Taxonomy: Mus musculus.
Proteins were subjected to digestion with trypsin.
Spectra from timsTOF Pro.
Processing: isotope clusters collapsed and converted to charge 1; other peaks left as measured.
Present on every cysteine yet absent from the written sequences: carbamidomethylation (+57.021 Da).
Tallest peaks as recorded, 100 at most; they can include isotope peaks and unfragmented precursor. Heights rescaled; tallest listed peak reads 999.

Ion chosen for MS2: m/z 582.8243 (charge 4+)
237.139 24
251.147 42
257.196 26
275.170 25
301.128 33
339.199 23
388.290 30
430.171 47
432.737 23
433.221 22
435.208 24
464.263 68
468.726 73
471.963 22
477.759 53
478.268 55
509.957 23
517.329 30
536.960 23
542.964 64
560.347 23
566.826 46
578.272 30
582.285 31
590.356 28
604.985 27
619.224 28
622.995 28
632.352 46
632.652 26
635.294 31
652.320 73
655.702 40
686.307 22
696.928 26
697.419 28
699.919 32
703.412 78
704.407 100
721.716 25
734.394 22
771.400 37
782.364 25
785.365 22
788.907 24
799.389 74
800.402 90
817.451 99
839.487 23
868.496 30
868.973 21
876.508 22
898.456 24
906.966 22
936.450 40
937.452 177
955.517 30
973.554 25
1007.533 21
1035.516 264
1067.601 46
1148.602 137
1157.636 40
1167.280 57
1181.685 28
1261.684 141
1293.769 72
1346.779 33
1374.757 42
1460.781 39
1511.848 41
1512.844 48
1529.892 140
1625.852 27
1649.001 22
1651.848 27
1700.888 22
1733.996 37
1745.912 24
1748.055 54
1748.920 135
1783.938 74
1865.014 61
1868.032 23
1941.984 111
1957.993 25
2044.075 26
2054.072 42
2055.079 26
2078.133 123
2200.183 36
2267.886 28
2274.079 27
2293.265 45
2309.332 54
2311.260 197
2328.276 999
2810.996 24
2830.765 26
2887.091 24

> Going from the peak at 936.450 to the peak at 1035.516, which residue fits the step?
The step is 99.066; valine (V) has residue mass 99.068 and matches it.

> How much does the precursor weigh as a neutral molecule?
Computed: 2327.268 Da. Method: (m/z − 1.00728) × 4.

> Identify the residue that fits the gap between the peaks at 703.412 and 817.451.
For a gap of 114.039, the match is asparagine (N), with residue mass 114.043.

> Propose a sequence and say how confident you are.
1) HLNVMGFHVILIHNWELKK, very strong

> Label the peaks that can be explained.
388.290	y(3)
517.329	y(4)
703.412	y(5)
817.451	y(6)
477.759	y(7)^2
1067.601	y(8)
1293.769	y(10)
696.928	y(11)^2
1529.892	y(12)
1733.996	y(14)
1865.014	y(15)
2078.133	y(17)
251.147	b(2)
464.263	b(4)
652.320	b(6)
799.389	b(7)
936.450	b(8)
468.726	b(8)^2
1035.516	b(9)
1148.602	b(10)
1261.684	b(11)
1374.757	b(12)
1511.848	b(13)
1625.852	b(14)
2054.072	b(17)
257.196	y(2)-H2O
1512.844	y(12)-NH3
973.554	y(16)-H2O^2
578.272	b(5)-NH3
635.294	b(6)-NH3
782.364	b(7)-NH3
771.400	a(7)
1346.779	a(12)
2328.276	precursor
430.171	internal NWE
435.208	internal VMGF
2055.079	b(17) 13C

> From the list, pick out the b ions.
b2, b4, b6, b7, b8, b9, b10, b11, b12, b13, b14 and b17.